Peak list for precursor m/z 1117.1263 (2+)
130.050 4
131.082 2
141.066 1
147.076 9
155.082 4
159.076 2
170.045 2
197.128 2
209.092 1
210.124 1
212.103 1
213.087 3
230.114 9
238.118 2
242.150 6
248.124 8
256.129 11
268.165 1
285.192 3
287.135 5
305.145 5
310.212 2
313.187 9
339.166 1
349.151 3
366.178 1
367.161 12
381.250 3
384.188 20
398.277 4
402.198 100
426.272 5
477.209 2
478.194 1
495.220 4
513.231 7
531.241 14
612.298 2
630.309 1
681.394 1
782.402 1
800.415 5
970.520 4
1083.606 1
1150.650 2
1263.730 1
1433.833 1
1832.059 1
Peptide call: GALALPSAQLDLLGLGLVEPGTQ (99%)
Modifications: none
Chemical formula: C100H169N25O32
Theoretical neutral mass: 2232.2365 Da
Matched intensity: 86%
Bond coverage: 13 of 22
From protein: Disintegrin and metalloproteinase domain-containing protein 33 (ADAM33, Q9BZ11)
Protein positions: 608-630
Residues whose order the peaks leave open: G1-L3, P6-A8, Q9-L12, G14-L15, G16-L17
Peak labels: y1-NH3+ (130.05) | internal SA-CO (131.08) | internal SA-H2O (141.07) | y1+ (147.08) | internal PG (155.08) | internal SA (159.08) | y2-H2O+ (230.11) | internal PSA-H2O (238.12) | b3+ (242.15) | y2+ (248.12) | internal PSA (256.13) | a4+ (285.19) | y3-H2O+ (287.14) | y3+ (305.15) | b4+ (313.19) | y4-H2O+ (384.19) | a5+ (398.28) | y4+ (402.20) | b5+ (426.27) | y5-H2O+ (513.23) | y5+ (531.24) | y6-H2O+ (612.30) | y6+ (630.31) | b8+ (681.39) | y8-H2O+ (782.40) | y8+ (800.42) | y10+ (970.52) | y11+ (1083.61) | b12+ (1150.65) | b13+ (1263.73) | b15+ (1433.83) | b19+ (1832.06)

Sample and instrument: The biological source of the sample is Homo sapiens. Fragmentation = HCD.